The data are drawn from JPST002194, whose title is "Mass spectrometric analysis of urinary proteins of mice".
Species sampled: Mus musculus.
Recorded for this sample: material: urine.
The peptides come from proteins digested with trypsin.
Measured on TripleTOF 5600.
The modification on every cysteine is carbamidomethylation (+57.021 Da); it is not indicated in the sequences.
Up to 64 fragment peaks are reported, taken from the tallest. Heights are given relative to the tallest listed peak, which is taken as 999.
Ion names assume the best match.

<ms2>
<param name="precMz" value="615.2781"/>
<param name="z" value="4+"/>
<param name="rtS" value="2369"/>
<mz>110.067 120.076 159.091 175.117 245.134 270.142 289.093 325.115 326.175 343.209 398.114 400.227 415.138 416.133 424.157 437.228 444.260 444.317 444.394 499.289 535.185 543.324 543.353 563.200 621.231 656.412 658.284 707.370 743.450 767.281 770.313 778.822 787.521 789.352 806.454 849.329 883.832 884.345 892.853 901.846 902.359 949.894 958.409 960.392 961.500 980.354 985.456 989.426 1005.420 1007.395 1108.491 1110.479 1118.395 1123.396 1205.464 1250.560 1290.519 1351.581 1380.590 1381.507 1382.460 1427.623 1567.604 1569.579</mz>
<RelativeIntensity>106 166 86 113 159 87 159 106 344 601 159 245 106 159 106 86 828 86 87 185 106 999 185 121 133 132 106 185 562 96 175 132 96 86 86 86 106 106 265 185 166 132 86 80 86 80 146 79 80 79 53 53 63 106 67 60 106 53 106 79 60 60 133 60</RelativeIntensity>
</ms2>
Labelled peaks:
- y1, 175.117
- y3, 343.209
- y4, 444.260
- y5, 543.324
- y6, 656.412
- y7, 743.450
- b2, 289.093
- b15(2+), 901.846
- b4-H2O, 415.138
- b5-NH3, 563.200
- b9-H2O, 980.354
- b12-NH3, 1381.507
- b13-NH3, 1567.604
- b14-H2O(2+), 849.329
- b15-H2O(2+), 892.853
- immonium W, 159.091
Proposed peptide: QCSGFSESDERDWMSIVTPAR (probable)
Mods: only the fixed ones
Calculated monoisotopic mass: 2457.0689 Da
Error: +5.8 ppm
Cleavages seen: 7 of 20
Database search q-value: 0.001
Observed mass: 2457.083 Da
Order not fixed by the main ion series: Q1-C2, S3-M14, P19-A20